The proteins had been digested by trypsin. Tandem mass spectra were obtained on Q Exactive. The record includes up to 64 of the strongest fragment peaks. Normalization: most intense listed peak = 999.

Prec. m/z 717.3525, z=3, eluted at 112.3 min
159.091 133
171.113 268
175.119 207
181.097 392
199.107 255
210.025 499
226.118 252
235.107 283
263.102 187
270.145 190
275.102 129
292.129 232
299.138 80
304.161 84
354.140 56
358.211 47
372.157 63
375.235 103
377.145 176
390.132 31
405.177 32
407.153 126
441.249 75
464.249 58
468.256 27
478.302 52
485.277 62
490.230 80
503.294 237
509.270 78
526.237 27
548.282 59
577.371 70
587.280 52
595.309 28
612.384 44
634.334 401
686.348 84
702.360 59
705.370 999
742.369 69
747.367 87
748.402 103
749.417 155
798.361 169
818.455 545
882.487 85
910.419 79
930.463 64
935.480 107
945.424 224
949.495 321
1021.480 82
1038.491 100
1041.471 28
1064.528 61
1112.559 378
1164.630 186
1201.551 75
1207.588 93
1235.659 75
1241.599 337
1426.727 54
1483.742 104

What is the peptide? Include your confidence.
YQDFLGK(cam)EYMIAMQSLR
Confidence: probable

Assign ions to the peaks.
| m/z | ion |
|---|---|
| 175.119 | y1+ |
| 375.235 | y3+ |
| 503.294 | y4+ |
| 634.334 | y5+ |
| 705.370 | y6+ |
| 818.455 | y7+ |
| 949.495 | y8+ |
| 1112.559 | y9+ |
| 1241.599 | y10+ |
| 1426.727 | y11+ |
| 1483.742 | y12+ |
| 742.369 | y12++ |
| 292.129 | b2+ |
| 407.153 | b3+ |
| 1038.491 | b8+ |
| 1201.551 | b9+ |
| 358.211 | y3-NH3+ |
| 275.102 | b2-NH3+ |
| 390.132 | b3-NH3+ |
| 171.113 | int LG |
| 235.107 | int DF-CO |
| 263.102 | int DF |

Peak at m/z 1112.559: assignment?
The peak at m/z 1112.559 comes from y9+, that is, the last 9 residues (YMIAMQSLR), charge 1+.